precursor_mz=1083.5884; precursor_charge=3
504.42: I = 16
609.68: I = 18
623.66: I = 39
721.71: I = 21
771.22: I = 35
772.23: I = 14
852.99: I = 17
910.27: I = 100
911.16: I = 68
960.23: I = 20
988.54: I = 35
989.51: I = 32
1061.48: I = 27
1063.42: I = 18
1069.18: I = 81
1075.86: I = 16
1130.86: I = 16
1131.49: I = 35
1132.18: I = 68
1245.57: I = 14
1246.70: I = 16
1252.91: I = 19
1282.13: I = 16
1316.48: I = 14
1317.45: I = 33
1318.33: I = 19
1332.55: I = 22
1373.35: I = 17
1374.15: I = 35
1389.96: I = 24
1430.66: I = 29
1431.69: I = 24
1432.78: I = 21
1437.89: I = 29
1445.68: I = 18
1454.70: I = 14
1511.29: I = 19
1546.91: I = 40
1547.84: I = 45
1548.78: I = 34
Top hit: [+229.1629]-IESELSK[+229.1629]PVVYDVC[+125.0477]DNQEIQK[+229.1629]
How sure: 90%
PTMs: a TMT 6/10/11-plex tag on the N-terminus, a TMT 6/10/11-plex tag on K7, N-ethylmaleimide on C14 and a TMT 6/10/11-plex tag on K21; Chemical formula: C135[13C]12H237N30[15N]3O46S; Monoisotopic mass: 3247.7255 Da; Precursor mass error: +5.5 ppm; Share of listed intensity explained: 34%; Bonds covered: 8 of 20; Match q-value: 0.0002; Observed mass: 3247.743 Da; Order not fixed by the main ion series: I1-K7, P8-V9, V13-D15, N16-E18, Q20-K21
Fragment matches:
910.27 b12++
623.66 b7++
1131.49 b15++
988.54 y6
771.22 b10++
1430.66 y9
1431.69 y9 iso1
721.71 b9++
852.99 b11++
1373.35 b19++
504.42 y2
1245.57 b7
1316.48 b18++

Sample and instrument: Sample species: Mus musculus. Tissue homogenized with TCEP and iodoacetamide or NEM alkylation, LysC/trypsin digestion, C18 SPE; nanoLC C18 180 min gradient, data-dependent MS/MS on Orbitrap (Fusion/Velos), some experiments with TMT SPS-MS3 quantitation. Cleaved with trypsin. Acquired on LTQ Orbitrap Velos with CID. MS2 resolution: low (0.5 m/z tolerance).